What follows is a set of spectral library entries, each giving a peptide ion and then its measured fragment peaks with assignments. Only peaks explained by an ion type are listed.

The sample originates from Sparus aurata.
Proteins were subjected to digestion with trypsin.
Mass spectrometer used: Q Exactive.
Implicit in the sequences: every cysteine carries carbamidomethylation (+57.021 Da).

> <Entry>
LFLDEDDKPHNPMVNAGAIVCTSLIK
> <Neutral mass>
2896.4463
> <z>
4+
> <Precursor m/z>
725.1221
1324.6162 ... 116 (b(11))
982.9572 ... 410 (b(18) 2+)
947.4365 ... 270 (b(17) 2+)
933.5418 ... 218 (y(8))
909.9288 ... 142 (b(16)-H2O 2+)
883.4062 ... 340 (b(15) 2+)
826.3879 ... 207 (b(14) 2+)
820.4570 ... 979 (y(7))
776.8582 ... 140 (b(13) 2+)
721.3890 ... 999 (y(6))
561.3579 ... 282 (y(5))
460.3103 ... 154 (y(4))
272.1737 ... 280 (y(5)-H2O 2+)
261.1586 ... 585 (b(2))
260.1957 ... 198 (y(2))
242.1487 ... 146 (internal GAI)
233.1640 ... 690 (a(2))
229.1174 ... 204 (internal LD)
227.1745 ... 149 (internal LI)
201.1227 ... 340 (internal SL)
199.1799 ... 320 (internal LI-CO)
Confidence in the match: 99%

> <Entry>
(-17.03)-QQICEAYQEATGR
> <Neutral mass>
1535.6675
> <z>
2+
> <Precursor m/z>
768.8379
1184.4938 ... 544 (y(10))
1024.4622 ... 676 (y(9))
1006.4501 ... 151 (y(9)-H2O)
895.4207 ... 999 (y(8))
824.3849 ... 939 (y(7))
661.3210 ... 675 (y(6))
644.2979 ... 178 (y(6)-NH3)
533.2640 ... 495 (y(5))
513.2087 ... 206 (b(4))
404.2230 ... 459 (y(4))
403.1614 ... 168 (internal ICE)
361.1155 ... 494 (internal CEA)
353.1793 ... 622 (b(3))
333.1861 ... 327 (y(3))
325.1849 ... 399 (a(3))
290.0787 ... 601 (internal CE)
262.0843 ... 163 (internal CE-CO)
242.1485 ... 457 (internal QI)
240.0962 ... 522 (b(2))
232.1387 ... 348 (y(2))
175.1178 ... 512 (y(1))
158.0914 ... 122 (y(1)-NH3)
136.0748 ... 612 (immonium Y)
133.0423 ... 305 (immonium C(cam))
Confidence in the match: 99%

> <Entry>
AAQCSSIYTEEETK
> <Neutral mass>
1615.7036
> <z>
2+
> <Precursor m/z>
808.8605
1346.5687 ... 689 (y(11))
1328.5642 ... 74 (y(11)-H2O)
1186.5385 ... 711 (y(10))
1168.5282 ... 99 (y(10)-H2O)
1099.5093 ... 477 (y(9))
1012.4750 ... 318 (y(8))
899.3936 ... 999 (y(7))
736.3293 ... 568 (y(6))
729.3140 ... 418 (y(12)-H2O 2+ isotope)
728.8124 ... 340 (y(12)-H2O 2+)
635.2836 ... 154 (y(5))
617.2747 ... 73 (y(5)-H2O)
523.2003 ... 88 (internal YTEE)
506.2427 ... 277 (y(4))
488.2337 ... 72 (y(4)-H2O)
431.1694 ... 119 (b(4))
388.1300 ... 76 (internal EEE)
377.2000 ... 160 (y(3))
359.1896 ... 80 (y(3)-H2O)
289.0941 ... 174 (internal QC)
271.1385 ... 402 (b(3))
248.1590 ... 308 (y(2))
231.0950 ... 89 (internal TE)
200.1012 ... 220 (internal AQ)
147.1114 ... 186 (y(1))
143.0807 ... 405 (b(2))
136.0745 ... 103 (immonium Y)
130.0854 ... 98 (y(1)-NH3)
129.1016 ... 318 (y(1)-H2O)
115.0863 ... 308 (a(2))
Confidence in the match: 99%